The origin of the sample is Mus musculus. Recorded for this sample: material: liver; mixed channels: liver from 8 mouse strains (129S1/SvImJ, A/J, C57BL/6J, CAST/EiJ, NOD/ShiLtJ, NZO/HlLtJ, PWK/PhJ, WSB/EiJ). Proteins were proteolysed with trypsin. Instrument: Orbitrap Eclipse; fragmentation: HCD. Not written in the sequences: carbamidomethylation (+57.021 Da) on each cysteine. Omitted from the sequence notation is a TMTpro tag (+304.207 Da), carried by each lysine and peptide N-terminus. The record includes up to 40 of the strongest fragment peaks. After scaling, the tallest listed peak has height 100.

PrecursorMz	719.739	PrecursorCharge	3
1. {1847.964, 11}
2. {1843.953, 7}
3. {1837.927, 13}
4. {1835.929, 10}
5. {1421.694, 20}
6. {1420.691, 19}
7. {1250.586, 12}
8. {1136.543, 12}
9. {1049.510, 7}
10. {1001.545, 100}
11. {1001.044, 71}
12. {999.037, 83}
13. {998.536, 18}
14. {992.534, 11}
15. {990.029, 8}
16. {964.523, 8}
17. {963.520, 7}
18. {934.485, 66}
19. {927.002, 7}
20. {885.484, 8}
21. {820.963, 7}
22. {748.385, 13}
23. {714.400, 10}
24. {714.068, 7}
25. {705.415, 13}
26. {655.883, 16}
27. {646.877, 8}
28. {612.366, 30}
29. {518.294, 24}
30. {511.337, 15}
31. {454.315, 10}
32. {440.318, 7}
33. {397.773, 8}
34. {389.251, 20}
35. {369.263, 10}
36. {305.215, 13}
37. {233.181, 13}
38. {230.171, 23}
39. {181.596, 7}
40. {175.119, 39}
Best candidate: KGLNSDSVTEETLR (prob. 99%)
Modifications: only the fixed ones | Theoretical neutral mass: 2156.1934 Da | Bond coverage: 11 of 13 | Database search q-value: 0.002 | Protein: Carbamoyl-phosphate synthase [ammonia], mitochondrial (Cps1, Q8C196) | Taxon: Mus musculus | Neutral mass: 2156.195 Da | Stretches of unproven order: T9-E10, T12-L13
Marked peaks:
1. {1847.964, 11} <?>
2. {1843.953, 7} <?>
3. {1837.927, 13} <?>
4. {1835.929, 10} <?>
5. {1421.694, 20} <y(13) M+1>
6. {1420.691, 19} <y(13)>
7. {1250.586, 12} <y(11)>
8. {1136.543, 12} <y(10)>
9. {1049.510, 7} <y(9)>
10. {1001.545, 100} <?>
11. {1001.044, 71} <?>
12. {999.037, 83} <?>
13. {998.536, 18} <?>
14. {992.534, 11} <?>
15. {990.029, 8} <?>
16. {964.523, 8} <?>
17. {963.520, 7} <?>
18. {934.485, 66} <y(8)>
19. {927.002, 7} <b(12)-NH3²⁺>
20. {885.484, 8} <?>
21. {820.963, 7} <?>
22. {748.385, 13} <y(6)>
23. {714.400, 10} <parent-NH3³⁺ M+1>
24. {714.068, 7} <parent-NH3³⁺>
25. {705.415, 13} <b(8)²⁺>
26. {655.883, 16} <b(7)²⁺>
27. {646.877, 8} <b(7)-H2O²⁺>
28. {612.366, 30} <b(6)²⁺>
29. {518.294, 24} <y(4)>
30. {511.337, 15} <b(4)²⁺>
31. {454.315, 10} <b(3)²⁺>
32. {440.318, 7} <?>
33. {397.773, 8} <b(2)²⁺>
34. {389.251, 20} <y(3)>
35. {369.263, 10} <b(1)²⁺>
36. {305.215, 13} <tag ion>
37. {233.181, 13} <?>
38. {230.171, 23} <?>
39. {181.596, 7} <?>
40. {175.119, 39} <y(1)>